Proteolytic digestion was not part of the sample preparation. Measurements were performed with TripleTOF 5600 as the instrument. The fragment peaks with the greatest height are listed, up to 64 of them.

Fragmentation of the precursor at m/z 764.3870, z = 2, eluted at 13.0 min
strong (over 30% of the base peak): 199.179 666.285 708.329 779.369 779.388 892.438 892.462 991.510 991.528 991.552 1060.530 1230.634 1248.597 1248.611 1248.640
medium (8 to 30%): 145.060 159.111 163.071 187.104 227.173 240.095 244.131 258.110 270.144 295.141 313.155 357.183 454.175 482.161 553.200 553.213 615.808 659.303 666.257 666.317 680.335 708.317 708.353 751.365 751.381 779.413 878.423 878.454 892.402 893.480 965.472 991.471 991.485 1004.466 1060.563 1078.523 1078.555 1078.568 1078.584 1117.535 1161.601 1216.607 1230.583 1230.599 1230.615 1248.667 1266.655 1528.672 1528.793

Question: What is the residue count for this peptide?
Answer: A total of 15 residues.

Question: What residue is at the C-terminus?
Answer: Serine, written S.

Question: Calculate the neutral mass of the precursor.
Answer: It comes to 1526.759 Da, via (m/z − 1.00728) × 2.

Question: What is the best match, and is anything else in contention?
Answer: IIDDNHAIVSTSVGS
ID confidence: firm
Other possibilities: -

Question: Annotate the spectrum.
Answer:
- 145.060: y2-H2O
- 163.071: y2
- 199.179: a2
- 227.173: b2
- 244.131: y3-H2O
- 482.161: int. DDNH
- 680.335: a6
- 708.329: b6
- 779.369: b7
- 892.462: b8
- 991.528: b9
- 1060.530: b10-H2O
- 1078.555: b10
- 1161.601: b11-H2O
- 1248.611: b12-H2O
- 1266.655: b12

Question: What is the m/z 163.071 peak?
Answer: The peak at m/z 163.071 belongs to y2, i.e. the last 2 residues (GS), charge 1+.